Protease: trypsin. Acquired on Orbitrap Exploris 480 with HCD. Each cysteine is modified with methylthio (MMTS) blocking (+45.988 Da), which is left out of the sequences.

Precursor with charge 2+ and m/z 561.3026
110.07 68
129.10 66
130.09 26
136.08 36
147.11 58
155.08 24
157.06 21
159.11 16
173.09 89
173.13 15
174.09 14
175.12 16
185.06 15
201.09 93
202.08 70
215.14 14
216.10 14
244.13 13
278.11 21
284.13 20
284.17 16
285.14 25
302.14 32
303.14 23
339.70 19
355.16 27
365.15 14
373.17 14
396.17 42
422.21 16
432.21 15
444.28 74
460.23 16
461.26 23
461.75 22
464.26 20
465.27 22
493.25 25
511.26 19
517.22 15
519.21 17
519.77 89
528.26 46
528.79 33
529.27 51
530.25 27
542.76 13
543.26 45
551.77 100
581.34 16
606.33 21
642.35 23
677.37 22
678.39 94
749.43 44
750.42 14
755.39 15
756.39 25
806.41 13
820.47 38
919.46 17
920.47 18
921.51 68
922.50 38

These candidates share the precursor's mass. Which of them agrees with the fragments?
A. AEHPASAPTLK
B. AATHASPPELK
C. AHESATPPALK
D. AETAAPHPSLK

Candidate D. Matches among the b and y ions: 4 for A, 2 for B, 1 for C and 12 for D.

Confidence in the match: secure, 99%
Peak annotations:
110.07 H immonium
129.10 y1-18
130.09 y1-17
147.11 y1
173.09 a2
201.09 b2
244.13 internal-TAA
284.13 b3-18
302.14 b3
339.70 y6^2+
355.16 b4-18
373.17 b4
444.28 y4
461.26 y9^2+
581.34 y5
678.39 y6
749.43 y7
820.47 y8
921.51 y9